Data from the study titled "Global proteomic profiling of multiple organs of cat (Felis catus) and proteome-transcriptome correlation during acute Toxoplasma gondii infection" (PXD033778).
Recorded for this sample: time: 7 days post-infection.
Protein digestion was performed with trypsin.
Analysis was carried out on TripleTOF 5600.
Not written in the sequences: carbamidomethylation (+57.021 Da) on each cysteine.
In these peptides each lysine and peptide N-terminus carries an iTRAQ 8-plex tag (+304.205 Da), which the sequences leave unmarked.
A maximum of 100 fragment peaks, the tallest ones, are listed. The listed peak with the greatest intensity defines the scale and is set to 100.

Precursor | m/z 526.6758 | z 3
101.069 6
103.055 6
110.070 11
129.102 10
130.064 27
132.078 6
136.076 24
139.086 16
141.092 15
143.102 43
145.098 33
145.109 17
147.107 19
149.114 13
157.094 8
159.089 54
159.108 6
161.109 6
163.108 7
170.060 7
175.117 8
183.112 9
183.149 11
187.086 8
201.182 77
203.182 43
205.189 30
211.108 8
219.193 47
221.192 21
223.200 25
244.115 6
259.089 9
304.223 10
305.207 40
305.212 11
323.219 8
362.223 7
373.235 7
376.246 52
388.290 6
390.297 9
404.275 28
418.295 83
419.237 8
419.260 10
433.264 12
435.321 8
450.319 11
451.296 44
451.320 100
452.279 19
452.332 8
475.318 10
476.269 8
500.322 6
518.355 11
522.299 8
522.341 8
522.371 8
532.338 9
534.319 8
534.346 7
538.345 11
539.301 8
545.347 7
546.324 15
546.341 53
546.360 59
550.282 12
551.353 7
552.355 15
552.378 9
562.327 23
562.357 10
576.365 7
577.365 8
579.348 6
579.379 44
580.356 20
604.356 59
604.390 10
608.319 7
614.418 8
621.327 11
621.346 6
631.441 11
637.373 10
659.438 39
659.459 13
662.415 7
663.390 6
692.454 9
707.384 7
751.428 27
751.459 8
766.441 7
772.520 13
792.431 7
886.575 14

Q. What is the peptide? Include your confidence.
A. LQILNLGAK
Estimated probability: 0.99

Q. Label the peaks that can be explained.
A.
mz,ion
305.212,intact tag
390.297,a1
418.295,b1
451.320,y1
518.355,a2
546.360,b2
562.357,y3-NH3
579.379,y3
631.441,a3
659.438,b3
692.454,y4
772.520,b4
886.575,b5

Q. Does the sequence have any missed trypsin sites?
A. No.